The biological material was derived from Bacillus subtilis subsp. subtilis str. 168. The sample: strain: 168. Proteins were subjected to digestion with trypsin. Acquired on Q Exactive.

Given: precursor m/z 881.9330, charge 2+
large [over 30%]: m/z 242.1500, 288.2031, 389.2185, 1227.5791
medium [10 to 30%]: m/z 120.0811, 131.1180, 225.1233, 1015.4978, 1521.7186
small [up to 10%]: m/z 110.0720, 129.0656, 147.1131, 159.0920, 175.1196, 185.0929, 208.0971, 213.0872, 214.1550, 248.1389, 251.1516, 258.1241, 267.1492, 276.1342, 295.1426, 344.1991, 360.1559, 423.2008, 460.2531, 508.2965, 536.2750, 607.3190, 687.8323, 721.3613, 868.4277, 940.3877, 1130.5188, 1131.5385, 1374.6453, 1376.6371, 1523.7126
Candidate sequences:
1. IQFFPDFFNFGDLR (prob. 99%)
Chemical formula: C87H115N19O21
Monoisotopic mass: 1761.8515 Da
Precursor error: -0.0 ppm
Explained intensity: 89%
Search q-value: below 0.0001
From protein: Type II methyltransferase M1.BsuMI (ydiO, O34939)
Protein positions: 388-401
Precursor neutral mass: 1761.851 Da
Peaks accounted for:
  175.1196 y1
  288.2031 y2
  460.2531 y4
  607.3190 y5
  721.3613 y6
  868.4277 y7
  1015.4978 y8
  1130.5188 y9
  1227.5791 y10
  1374.6453 y11
  687.8323 y11 2+
  1521.7186 y12
  242.1500 b2
  389.2185 b3
  225.1233 b2-NH3
  214.1550 a2
  185.0929 internal-PD-CO
  213.0872 internal-PD
  248.1389 internal-QF-CO
  267.1492 internal-FF-CO
  276.1342 internal-QF
  295.1426 internal-FF
  360.1559 internal-FPD
  423.2008 internal-QFF
  120.0811 immonium F